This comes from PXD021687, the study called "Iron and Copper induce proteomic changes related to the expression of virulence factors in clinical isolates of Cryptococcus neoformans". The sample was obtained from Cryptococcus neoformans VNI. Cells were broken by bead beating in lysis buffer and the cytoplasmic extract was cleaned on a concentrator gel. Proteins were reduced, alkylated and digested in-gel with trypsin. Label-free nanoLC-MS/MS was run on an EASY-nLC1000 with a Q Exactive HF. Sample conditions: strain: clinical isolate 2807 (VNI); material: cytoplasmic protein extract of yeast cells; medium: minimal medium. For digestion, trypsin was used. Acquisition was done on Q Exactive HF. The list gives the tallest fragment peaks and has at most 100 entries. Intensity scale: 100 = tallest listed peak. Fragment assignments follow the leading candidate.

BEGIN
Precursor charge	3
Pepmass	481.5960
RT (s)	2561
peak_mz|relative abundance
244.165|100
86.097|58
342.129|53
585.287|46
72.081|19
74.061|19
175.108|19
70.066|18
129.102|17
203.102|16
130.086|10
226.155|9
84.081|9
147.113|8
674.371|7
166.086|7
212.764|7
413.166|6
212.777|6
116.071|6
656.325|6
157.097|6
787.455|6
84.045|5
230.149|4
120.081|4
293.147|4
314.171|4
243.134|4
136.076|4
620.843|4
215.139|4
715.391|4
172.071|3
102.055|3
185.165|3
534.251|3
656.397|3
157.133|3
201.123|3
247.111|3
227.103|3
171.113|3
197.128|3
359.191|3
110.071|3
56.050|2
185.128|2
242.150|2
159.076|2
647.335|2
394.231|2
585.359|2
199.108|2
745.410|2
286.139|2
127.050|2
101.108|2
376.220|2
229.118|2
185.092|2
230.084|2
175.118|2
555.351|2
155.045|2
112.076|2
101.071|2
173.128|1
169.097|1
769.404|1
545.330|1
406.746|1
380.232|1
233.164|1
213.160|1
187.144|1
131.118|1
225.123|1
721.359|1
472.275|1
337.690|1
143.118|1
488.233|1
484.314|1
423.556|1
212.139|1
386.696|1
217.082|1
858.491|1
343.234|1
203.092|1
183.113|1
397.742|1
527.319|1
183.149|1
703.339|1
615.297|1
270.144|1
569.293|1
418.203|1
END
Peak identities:
Imm-P: 70.066
y1^2: 74.061
Imm-E-18: 84.045
Imm-K-17: 84.081
Imm-L/I: 86.097
Imm-K: 101.108
Imm-E: 102.055
y1-18: 129.102
y1-17: 130.086
y1: 147.113
int LA-28: 157.133
int AP: 169.097
a2: 175.108
b2-18: 185.092
int LA: 185.128
int PE-28: 199.108
b2: 203.102
int TK-18: 212.139
int LE-28: 215.139
int LE-18: 225.123
y2-18: 226.155
int PE: 227.103
int TK: 230.149
int LE: 243.134
y2: 244.165
b3-18: 286.139
y5^2: 293.147
int ELA: 314.171
b6^2: 337.690
int PED: 342.129
int TKL: 343.234
y3: 359.191
b7^2: 394.231
int APED: 413.166
int TKLE: 472.275
int KLEL: 484.314
y4: 488.233
b5-18: 527.319
b5: 545.330
y5: 585.287
y11^2: 620.843
y6: 656.325
b6: 674.371
y7: 769.404
b7: 787.455
b8: 858.491
Candidate peptides: {"TTTKLELAPEDPK": 0.99}
Precursor error: -0.2 ppm
Explained intensity: 77%
From protein: Acetyltransferase component of pyruvate dehydrogenase complex (CNAG_01120, J9VNN1)
Measured neutral mass: 1441.766 Da
Residues whose order the peaks leave open: T3-L5